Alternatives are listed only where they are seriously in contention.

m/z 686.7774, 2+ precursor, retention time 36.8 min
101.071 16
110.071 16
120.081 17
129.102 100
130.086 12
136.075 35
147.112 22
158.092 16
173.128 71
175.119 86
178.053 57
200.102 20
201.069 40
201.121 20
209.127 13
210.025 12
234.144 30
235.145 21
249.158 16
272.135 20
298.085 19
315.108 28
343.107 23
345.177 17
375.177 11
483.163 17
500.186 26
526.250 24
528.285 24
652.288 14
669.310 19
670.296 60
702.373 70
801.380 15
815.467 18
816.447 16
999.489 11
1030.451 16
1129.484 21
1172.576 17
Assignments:
147.11,y1
234.14,y2
526.25,y4
801.38,y6
1030.45,y8
343.11,b2
129.10,y1-H2O
130.09,y1-NH3
345.18,y3-H2O
315.11,a2
101.07,imm. Q
120.08,imm. F
136.08,imm. Y
Sequence: NC[+125.0477]NDFQYESK (high, 99%)
Mods: N-ethylmaleimide on C2 | Calculated monoisotopic mass: 1371.5401 Da | Precursor error: +0.1 ppm | Explained intensity: 32% | Cleavages seen: 5 of 9 | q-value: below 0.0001 | Protein: 14-3-3 protein eta (Ywhah, P68511) | Species: Rattus norvegicus | Precursor neutral mass: 1371.540 Da | Residues whose order the peaks leave open: N1-C2, N3-D4, F5-Q6, Y7-E8

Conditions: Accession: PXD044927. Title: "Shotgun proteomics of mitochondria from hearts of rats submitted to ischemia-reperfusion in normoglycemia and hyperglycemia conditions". Species: Rattus norvegicus. Sample conditions: material: cardiac mitochondria; treatment: ex vivo ischemia-reperfusion; medium: hyperglycemic Krebs-Henseleit buffer. Digestion was done with trypsin. Acquisition was done on Q Exactive HF.